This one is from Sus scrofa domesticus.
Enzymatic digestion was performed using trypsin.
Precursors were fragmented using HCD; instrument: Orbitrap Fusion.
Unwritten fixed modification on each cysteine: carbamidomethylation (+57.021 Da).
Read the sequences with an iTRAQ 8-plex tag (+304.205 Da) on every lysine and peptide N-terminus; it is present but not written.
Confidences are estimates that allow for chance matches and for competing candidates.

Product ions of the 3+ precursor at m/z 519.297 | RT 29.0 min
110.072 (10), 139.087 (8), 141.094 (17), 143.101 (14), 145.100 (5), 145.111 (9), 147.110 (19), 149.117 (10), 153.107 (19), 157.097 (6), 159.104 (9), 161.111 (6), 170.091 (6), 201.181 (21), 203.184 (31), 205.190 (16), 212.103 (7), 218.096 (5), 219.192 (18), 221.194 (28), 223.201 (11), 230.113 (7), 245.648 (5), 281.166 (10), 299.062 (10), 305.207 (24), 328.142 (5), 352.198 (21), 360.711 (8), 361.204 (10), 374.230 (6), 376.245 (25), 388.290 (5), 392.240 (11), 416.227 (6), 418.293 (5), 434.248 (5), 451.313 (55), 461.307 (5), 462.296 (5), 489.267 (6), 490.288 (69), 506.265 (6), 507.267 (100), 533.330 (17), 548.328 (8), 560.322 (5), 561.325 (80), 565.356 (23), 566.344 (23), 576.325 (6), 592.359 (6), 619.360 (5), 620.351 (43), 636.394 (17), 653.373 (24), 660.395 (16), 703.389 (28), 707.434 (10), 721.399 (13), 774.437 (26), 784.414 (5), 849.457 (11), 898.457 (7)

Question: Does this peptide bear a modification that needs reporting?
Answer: Negative.

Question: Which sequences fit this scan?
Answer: SDLTQAANK
Est. probability: 0.99
Alternative assignments: n/a

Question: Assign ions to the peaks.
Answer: b(1) = 392.240 | y(1) = 451.313 | b(2) = 507.267 | y(2)-NH3 = 548.328 | y(2) = 565.356 | a(3) = 592.359 | b(3) = 620.351 | y(3) = 636.394 | b(4)-H2O = 703.389 | y(4) = 707.434 | b(4) = 721.399 | b(5) = 849.457

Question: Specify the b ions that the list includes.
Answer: b1, b2, b3, b4 and b5.